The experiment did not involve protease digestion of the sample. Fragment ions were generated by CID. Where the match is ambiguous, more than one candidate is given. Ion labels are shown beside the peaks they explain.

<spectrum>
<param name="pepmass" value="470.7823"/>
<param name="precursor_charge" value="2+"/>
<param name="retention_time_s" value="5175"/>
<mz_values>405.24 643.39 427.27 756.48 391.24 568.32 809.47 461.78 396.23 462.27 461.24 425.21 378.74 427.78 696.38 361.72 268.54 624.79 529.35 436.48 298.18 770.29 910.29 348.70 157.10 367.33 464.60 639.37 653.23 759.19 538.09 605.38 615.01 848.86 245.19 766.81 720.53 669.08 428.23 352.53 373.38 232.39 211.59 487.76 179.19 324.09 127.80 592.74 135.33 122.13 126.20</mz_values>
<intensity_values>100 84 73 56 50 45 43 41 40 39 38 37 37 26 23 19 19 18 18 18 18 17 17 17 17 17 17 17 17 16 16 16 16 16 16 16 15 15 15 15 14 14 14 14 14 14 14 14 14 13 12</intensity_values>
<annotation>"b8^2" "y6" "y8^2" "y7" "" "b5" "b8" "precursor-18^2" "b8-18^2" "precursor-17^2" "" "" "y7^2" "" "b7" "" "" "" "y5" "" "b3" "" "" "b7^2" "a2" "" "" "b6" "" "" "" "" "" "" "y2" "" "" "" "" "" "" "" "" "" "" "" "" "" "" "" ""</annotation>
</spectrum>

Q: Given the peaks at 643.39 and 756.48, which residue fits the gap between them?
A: The difference is 113.09, which corresponds to leucine or isoleucine (L/I), residue mass 113.08.

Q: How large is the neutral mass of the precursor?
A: The calculation (m/z − 1.00728) × 2 returns 939.550 Da.

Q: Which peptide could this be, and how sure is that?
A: SPLNRAGLL (prob. 99%)